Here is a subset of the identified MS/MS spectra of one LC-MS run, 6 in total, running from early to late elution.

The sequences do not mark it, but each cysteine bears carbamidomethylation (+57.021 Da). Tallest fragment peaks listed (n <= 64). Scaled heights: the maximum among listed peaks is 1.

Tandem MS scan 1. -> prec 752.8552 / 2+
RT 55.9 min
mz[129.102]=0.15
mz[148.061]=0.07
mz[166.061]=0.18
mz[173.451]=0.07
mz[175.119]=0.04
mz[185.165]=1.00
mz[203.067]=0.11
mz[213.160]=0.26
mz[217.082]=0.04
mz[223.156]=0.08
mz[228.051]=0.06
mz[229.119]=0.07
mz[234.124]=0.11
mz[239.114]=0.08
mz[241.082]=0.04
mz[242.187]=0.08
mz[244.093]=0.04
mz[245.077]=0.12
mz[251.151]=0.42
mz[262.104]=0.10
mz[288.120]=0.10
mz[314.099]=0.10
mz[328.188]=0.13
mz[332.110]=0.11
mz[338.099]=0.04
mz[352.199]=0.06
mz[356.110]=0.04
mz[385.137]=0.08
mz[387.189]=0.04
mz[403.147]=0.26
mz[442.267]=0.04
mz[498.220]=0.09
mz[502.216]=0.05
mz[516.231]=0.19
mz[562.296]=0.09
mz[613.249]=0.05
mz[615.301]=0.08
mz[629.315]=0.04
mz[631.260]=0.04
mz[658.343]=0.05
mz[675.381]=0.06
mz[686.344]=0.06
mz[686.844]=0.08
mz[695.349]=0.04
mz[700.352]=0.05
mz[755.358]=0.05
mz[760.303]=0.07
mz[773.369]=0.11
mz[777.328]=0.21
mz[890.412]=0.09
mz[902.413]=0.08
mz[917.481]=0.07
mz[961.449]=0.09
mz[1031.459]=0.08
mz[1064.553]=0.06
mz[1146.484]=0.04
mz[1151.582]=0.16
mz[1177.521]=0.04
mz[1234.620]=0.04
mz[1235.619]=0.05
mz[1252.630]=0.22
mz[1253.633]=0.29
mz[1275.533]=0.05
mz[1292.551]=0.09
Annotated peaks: 148.061: y1+, 185.165: a2+, 213.160: b2+, 244.093: y2-H2O+, 245.077: y2-NH3+, 262.104: y2+, 288.120: internal-SEA, 314.099: internal-DSE-H2O, 328.188: b3+, 332.110: internal-DSE, 387.189: internal-KEE, 403.147: internal-DSEA, 442.267: internal-EALK, 516.231: internal-KEEE, 615.301: b6+, 760.303: y6-NH3+, 777.328: y6+, 890.412: y7+, 961.449: y8+, 1177.521: y10+, 1275.533: y11-NH3+, 1292.551: y11+
Possible peptides:
1. VIDSEALKEEENE	confident
Calculated mass: 1503.6940 Da
Apparently also in the isolation window: IHTSFNQIGTATGR [z=2] - 175.119: y1+, 251.151: b2+, 352.199: b3+, 562.296: y6+, 675.381: y7+, 917.481: y9+, 1064.553: y10+, 1151.582: y11+, 1252.630: y12+

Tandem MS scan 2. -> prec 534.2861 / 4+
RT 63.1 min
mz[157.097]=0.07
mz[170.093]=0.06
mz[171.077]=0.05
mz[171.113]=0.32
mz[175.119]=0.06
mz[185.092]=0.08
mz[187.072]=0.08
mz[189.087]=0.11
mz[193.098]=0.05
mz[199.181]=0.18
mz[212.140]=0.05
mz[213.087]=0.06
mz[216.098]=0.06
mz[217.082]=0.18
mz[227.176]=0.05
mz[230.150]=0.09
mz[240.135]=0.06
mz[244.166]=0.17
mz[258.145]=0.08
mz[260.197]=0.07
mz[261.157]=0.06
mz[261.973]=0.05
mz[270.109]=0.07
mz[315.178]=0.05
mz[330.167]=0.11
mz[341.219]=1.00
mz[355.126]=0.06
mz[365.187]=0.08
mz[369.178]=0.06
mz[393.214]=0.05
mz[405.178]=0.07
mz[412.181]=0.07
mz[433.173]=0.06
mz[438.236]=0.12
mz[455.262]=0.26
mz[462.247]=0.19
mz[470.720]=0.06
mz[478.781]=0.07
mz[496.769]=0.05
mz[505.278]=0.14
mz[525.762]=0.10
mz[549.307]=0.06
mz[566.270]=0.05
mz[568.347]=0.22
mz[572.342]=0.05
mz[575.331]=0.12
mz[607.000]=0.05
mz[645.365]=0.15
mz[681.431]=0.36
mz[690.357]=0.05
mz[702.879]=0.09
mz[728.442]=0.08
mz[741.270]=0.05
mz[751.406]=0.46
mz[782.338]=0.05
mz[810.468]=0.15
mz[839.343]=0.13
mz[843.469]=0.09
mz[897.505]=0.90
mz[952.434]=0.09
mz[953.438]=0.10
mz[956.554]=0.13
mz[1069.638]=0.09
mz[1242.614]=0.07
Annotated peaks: 216.098: b3+, 260.197: y2+, 478.781: y8++, 572.342: y5+, 645.365: y11++, 702.879: y12++, 728.442: y6+, 751.406: y13++, 843.469: y7+, 956.554: y8+, 1069.638: y9+
Possible peptides:
1. GGTTSTKPDGYLLDRPSQLK	confident
Calculated mass: 2133.1066 Da
Apparently also in the isolation window: AVSELINPPK [z=2] - 171.113: b2+, 244.166: y2+, 258.145: b3+, 341.219: y3+, 455.262: y4+, 568.347: y5+, 681.431: y6+, 810.468: y7+, 897.505: y8+

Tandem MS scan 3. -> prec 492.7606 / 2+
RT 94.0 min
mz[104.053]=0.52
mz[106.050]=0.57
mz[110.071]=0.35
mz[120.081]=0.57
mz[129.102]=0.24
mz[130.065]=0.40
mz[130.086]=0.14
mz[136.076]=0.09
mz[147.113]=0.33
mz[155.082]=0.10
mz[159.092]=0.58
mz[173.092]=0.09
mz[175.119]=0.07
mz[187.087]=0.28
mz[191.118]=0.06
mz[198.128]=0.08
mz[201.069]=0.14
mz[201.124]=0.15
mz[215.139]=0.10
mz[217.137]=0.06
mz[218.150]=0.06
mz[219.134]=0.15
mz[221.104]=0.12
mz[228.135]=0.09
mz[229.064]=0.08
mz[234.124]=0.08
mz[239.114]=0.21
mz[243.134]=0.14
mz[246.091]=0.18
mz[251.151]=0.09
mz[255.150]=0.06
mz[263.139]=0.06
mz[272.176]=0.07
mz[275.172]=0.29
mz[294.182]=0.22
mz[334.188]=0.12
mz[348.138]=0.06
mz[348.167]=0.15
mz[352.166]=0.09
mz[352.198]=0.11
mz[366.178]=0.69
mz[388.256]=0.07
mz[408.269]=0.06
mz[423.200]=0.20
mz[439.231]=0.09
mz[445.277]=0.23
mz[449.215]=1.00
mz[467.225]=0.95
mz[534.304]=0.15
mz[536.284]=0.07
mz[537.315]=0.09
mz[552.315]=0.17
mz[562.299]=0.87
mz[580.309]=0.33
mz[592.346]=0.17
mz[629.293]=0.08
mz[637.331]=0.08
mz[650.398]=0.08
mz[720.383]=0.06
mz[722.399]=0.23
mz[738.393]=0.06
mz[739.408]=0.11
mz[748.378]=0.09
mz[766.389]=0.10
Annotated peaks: 106.050: y1+, 110.071: imm(H), 159.092: imm(W), 201.124: a2+, 215.139: internal-TI, 219.134: y2+, 221.104: internal-HT-H2O, 239.114: internal-HT, 251.151: internal-LH, 334.188: internal-LHT-H2O, 348.167: b3-H2O+, 352.198: internal-LHT, 366.178: b3+, 439.231: a4+, 449.215: b4-H2O+, 467.225: b4+, 552.315: a5+, 562.299: b5-H2O+, 580.309: b5+, 738.393: y6-H2O+, 748.378: b6-H2O+, 766.389: b6+
Possible peptides:
1. DLHTIWIS	confident
Calculated mass: 983.5076 Da

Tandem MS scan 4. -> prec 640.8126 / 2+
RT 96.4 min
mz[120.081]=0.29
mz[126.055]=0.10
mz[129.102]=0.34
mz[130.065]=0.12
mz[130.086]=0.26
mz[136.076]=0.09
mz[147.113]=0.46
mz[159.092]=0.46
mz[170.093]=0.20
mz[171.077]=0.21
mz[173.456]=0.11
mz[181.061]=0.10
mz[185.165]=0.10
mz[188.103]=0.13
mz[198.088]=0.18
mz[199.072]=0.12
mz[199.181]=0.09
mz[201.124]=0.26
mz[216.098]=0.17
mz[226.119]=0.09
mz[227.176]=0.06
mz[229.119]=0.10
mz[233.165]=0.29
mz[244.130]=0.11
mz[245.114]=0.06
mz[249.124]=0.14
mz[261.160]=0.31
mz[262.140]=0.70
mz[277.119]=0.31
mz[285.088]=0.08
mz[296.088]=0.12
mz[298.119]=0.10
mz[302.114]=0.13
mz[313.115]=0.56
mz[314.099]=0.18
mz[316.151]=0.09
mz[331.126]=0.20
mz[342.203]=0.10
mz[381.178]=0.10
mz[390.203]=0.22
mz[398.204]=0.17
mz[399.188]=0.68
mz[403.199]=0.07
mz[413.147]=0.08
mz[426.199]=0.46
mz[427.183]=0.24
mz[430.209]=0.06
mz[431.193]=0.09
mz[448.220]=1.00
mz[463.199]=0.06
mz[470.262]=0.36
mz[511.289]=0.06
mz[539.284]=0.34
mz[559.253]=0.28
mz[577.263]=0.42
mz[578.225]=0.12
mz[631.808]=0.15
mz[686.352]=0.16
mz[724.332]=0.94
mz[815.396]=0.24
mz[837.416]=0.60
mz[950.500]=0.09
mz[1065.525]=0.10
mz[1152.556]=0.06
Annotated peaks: 120.081: imm(F), 129.102: y1-H2O+, 130.086: y1-NH3+, 147.113: y1+, 159.092: imm(W), 188.103: a2+, 198.088: b2-H2O+, 199.072: b2-NH3+, 199.181: internal-II-CO, 201.124: internal-DI-CO, 216.098: b2+, 227.176: internal-II, 229.119: internal-DI, 233.165: internal-IF-CO, 244.130: y2-H2O+, 245.114: y2-NH3+, 249.124: internal-FE-CO, 261.160: internal-IF, 262.140: y2+, 277.119: internal-FE, 302.114: internal-WD, 313.115: b3-H2O+, 314.099: b3-NH3+, 316.151: internal-SDI, 331.126: b3+, 342.203: internal-DII, 390.203: internal-IFE, 426.199: b4-H2O+, 427.183: b4-NH3+, 430.209: y3-H2O+, 431.193: y3-NH3+, 448.220: y3+, 463.199: internal-FEW, 539.284: b5-H2O+, 559.253: y4-H2O+, 577.263: y4+, 578.225: internal-FEWD, 631.808: prec-H2O++, 686.352: b6-H2O+, 724.332: y5+, 815.396: b7-H2O+, 837.416: y6+, 950.500: y7+, 1065.525: y8+, 1152.556: y9+
Possible peptides:
1. QSDIIFEWDK	confident
Calculated mass: 1279.6085 Da

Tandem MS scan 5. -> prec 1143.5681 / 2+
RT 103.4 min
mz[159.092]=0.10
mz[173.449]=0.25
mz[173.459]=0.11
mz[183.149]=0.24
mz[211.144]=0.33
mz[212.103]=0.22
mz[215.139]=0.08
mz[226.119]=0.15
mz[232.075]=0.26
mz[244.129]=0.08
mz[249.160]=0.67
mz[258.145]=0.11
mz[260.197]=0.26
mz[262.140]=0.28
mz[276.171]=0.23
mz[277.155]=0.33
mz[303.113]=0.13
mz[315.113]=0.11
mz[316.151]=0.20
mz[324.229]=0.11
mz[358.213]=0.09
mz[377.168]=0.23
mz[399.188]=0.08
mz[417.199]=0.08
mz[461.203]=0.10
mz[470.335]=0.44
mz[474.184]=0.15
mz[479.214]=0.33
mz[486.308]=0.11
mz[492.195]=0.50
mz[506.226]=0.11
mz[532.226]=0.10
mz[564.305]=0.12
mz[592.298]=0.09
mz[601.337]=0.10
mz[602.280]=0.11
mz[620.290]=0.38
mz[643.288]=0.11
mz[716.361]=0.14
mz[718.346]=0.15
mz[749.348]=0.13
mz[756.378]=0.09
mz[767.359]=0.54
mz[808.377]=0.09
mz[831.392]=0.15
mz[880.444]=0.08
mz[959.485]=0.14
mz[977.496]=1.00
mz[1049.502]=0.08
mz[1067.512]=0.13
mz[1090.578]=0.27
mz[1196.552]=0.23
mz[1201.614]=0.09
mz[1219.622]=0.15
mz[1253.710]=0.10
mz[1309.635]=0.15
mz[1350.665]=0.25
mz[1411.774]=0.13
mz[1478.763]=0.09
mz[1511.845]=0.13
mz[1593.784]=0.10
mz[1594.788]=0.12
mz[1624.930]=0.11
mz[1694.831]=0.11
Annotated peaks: 183.149: internal-LP-CO, 211.144: internal-LP, 215.139: internal-LT, 244.129: y2-H2O+, 249.160: a2+, 262.140: y2+, 276.171: internal-FK, 277.155: b2+, 316.151: internal-LSD, 324.229: internal-LPI, 358.213: internal-PIF, 377.168: y3+, 417.199: internal-SDLT, 461.203: b4-H2O+, 474.184: y4-H2O+, 479.214: b4+, 486.308: internal-PIFK, 492.195: y4+, 506.226: internal-FKDD, 564.305: a5+, 592.298: b5+, 601.337: internal-PIFKD, 602.280: y5-H2O+, 620.290: y5+, 716.361: internal-PIFKDD, 749.348: y6-H2O+, 767.359: y6+, 808.377: b7+, 880.444: y7+, 959.485: y8-H2O+, 977.496: y8+, 1049.502: b9-H2O+, 1067.512: b9+, 1090.578: y9+, 1196.552: b10+, 1201.614: y10-H2O+, 1219.622: y10+, 1309.635: b11+, 1350.665: y11+, 1478.763: y12+, 1593.784: y13+, 1594.788: y13+ isotope, 1694.831: y14+
Possible peptides:
1. YLSDLTDKMELPIFKDDDK	confident
Calculated mass: 2285.1137 Da

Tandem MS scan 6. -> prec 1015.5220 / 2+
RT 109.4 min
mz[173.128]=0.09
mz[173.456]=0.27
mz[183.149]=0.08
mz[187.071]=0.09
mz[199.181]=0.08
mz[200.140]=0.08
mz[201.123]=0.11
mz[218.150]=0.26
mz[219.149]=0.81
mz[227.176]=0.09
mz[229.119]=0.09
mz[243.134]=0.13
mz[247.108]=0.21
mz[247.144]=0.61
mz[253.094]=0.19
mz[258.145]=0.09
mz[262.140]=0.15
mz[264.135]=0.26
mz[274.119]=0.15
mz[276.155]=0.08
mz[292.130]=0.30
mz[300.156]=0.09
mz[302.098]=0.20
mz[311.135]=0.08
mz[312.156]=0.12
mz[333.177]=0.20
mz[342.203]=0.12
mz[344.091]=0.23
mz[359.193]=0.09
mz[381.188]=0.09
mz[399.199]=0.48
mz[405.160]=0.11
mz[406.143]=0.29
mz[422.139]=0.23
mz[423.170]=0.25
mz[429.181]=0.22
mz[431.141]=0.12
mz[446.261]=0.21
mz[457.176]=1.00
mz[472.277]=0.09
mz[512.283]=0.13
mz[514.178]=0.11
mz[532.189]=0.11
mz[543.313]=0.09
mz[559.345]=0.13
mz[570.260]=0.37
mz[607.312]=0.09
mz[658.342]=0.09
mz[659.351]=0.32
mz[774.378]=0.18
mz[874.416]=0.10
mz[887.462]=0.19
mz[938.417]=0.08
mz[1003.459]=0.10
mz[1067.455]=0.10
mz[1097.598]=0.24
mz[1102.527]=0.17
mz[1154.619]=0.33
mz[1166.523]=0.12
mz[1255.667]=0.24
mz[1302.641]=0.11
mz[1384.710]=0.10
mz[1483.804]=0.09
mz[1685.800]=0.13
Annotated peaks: 219.149: a2+, 247.144: b2+, 262.140: y2+, 342.203: internal-ILD, 381.188: y3-H2O+, 399.199: y3+, 512.283: y4+, 659.351: y5+, 774.378: y6+, 887.462: y7+, 1097.598: y9+, 1154.619: y10+, 1255.667: y11+, 1384.710: y12+
Possible peptides:
1. FVVNGEETGPILDFIHDK	fairly confident
Calculated mass: 2029.0157 Da
Apparently also in the isolation window: QYMLESIVETDDALM(ox)EK [z=2] - 276.155: y2+, 292.130: b2+, 423.170: b3+, 607.312: y5+, 938.417: y8+, 1067.455: y9+, 1166.523: y10+

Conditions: Derived from Fusobacterium nucleatum subsp. nucleatum ATCC 23726. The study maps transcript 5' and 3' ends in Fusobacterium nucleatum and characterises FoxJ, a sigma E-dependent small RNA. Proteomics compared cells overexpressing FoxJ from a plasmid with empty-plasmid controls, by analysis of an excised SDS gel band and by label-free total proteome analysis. The sample: strain: ATCC 23726; material: cells; genome: NZ_CP028109.1. The protease here was trypsin. The fragmentation method was HCD, and the measurements were made on Orbitrap Fusion.